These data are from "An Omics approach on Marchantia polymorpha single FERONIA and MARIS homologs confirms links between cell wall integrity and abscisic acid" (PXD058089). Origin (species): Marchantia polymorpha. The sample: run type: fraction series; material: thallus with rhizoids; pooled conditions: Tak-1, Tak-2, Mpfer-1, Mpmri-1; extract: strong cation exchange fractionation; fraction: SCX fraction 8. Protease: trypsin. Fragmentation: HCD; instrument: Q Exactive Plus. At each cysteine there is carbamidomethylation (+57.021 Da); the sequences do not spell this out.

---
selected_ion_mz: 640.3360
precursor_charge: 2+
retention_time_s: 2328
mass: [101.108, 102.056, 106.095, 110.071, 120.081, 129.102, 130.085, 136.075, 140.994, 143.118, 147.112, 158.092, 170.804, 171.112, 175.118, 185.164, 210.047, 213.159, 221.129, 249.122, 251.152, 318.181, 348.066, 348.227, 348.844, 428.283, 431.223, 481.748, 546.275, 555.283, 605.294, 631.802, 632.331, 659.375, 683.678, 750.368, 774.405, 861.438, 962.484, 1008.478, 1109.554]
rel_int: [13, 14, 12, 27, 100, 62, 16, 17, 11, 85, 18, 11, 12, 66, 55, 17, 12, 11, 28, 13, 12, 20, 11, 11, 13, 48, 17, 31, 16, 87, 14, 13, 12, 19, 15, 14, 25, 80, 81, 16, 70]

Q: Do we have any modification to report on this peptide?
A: None.

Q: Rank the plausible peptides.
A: AVFTSDDQLKR
Certainty: very high
Not ruled out: n/a

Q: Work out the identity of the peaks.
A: imm F (120.081), y9(2+) (555.283), a2 (143.118), y8 (962.484), y7 (861.438), y9 (1109.554), b2 (171.112), y1 (175.118), y8(2+) (481.748), FT-28 internal (221.129), y6 (774.405), b3 (318.181), y5 (659.375), y7(2+) (431.223), y9-18(2+) (546.275), imm K (101.108), FT internal (249.122), y1-17 (158.092)

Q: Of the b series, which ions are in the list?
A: b2 and b3.

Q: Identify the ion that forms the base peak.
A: The signal at m/z 120.081 corresponds to imm F, namely the immonium ion of phenylalanine.

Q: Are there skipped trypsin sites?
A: Yes: after K10 (1 in all).